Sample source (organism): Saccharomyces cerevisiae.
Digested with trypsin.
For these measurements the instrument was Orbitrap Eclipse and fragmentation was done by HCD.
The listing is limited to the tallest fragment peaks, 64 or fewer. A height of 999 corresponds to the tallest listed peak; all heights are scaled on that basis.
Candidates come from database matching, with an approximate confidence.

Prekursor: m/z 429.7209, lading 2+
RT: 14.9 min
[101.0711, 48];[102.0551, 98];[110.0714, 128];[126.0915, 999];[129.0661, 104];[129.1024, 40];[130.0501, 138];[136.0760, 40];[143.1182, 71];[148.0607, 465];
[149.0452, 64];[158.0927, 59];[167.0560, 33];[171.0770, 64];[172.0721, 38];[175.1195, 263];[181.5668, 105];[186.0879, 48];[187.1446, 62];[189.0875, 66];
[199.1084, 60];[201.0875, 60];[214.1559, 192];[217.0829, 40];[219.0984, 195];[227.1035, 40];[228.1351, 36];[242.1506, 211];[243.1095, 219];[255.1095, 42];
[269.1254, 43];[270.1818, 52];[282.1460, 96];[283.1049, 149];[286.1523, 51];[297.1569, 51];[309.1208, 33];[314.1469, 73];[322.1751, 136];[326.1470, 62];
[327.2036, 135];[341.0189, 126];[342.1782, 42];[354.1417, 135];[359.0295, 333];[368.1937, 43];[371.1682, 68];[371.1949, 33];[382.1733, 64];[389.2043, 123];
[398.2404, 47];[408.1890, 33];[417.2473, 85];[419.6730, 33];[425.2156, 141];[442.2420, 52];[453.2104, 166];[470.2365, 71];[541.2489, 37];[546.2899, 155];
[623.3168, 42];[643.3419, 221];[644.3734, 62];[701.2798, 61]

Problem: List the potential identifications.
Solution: AGNAGVK(+42.01)AE - 99%

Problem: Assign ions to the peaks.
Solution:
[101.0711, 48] a2;[102.0551, 98] immonium E;[110.0714, 128] n/a;[126.0915, 999] immonium K(ac)-NH3;[129.0661, 104] b2;[129.1024, 40] n/a;[130.0501, 138] y1-H2O;[136.0760, 40] n/a;[143.1182, 71] immonium K(ac);[148.0607, 465] y1;
[149.0452, 64] n/a;[158.0927, 59] n/a;[167.0560, 33] n/a;[171.0770, 64] n/a;[172.0721, 38] n/a;[175.1195, 263] n/a;[181.5668, 105] n/a;[186.0879, 48] n/a;[187.1446, 62] n/a;[189.0875, 66] n/a;
[199.1084, 60] n/a;[201.0875, 60] y2-H2O;[214.1559, 192] n/a;[217.0829, 40] n/a;[219.0984, 195] y2;[227.1035, 40] n/a;[228.1351, 36] AGV internal;[242.1506, 211] n/a;[243.1095, 219] b3;[255.1095, 42] n/a;
[269.1254, 43] n/a;[270.1818, 52] n/a;[282.1460, 96] n/a;[283.1049, 149] n/a;[286.1523, 51] a4;[297.1569, 51] n/a;[309.1208, 33] n/a;[314.1469, 73] b4;[322.1751, 136] n/a;[326.1470, 62] n/a;
[327.2036, 135] GVK(+42.01) internal;[341.0189, 126] n/a;[342.1782, 42] NAGV internal;[354.1417, 135] b5-NH3;[359.0295, 333] n/a;[368.1937, 43] n/a;[371.1682, 68] b5;[371.1949, 33] y3-H2O;[382.1733, 64] n/a;[389.2043, 123] y3;
[398.2404, 47] AGVK(+42.01) internal;[408.1890, 33] n/a;[417.2473, 85] n/a;[419.6730, 33] n/a;[425.2156, 141] n/a;[442.2420, 52] a6;[453.2104, 166] b6-NH3;[470.2365, 71] b6;[541.2489, 37] n/a;[546.2899, 155] n/a;
[623.3168, 42] b7-NH3;[643.3419, 221] n/a;[644.3734, 62] n/a;[701.2798, 61] n/a

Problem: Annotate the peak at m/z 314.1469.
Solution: The ion at m/z 314.1469 is b4, corresponding to the first 4 residues (AGNA), charge 1+.